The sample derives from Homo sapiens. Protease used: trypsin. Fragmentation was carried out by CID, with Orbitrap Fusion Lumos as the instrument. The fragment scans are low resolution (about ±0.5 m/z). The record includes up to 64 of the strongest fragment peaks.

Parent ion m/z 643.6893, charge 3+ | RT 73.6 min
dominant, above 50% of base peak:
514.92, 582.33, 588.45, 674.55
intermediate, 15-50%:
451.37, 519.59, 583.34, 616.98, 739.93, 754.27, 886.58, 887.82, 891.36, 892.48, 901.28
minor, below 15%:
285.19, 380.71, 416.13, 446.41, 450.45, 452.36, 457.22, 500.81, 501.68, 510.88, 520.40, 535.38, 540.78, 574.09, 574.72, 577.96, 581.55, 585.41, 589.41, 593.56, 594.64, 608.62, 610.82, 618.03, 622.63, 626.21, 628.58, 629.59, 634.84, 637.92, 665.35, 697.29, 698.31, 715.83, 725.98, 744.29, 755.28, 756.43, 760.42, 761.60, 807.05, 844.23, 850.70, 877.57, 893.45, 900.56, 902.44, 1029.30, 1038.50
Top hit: [+304.2071]-LTGAIMHFGN[+0.9840]MK[+304.2071] (prob. 0.99)
Molecular formula: C74[13C]14H143N17[15N]4O22S2; Bonds covered: 7 of 11; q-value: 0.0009; Measured neutral mass: 1928.046 Da
Assignments: 582.33 [y2], 697.29 [y3], 754.27 [y4], 901.28 [y5], 1038.50 [y6], 519.59 [y6(2+)], 585.41 [y7(2+)], 760.42 [b5], 891.36 [b6], 514.92 [b7(2+)], 588.45 [b8(2+)], 616.98 [b9(2+)], 674.55 [b10(2+)], 739.93 [b11(2+)], 451.37 [y1 or y5(2+)], 637.92 [parent-H2O(3+)], 583.34 [y2+i], 698.31 [y3+i], 755.28 [y4+i], 761.60 [b5+i], 892.48 [b6+i], 902.44 [y5+i]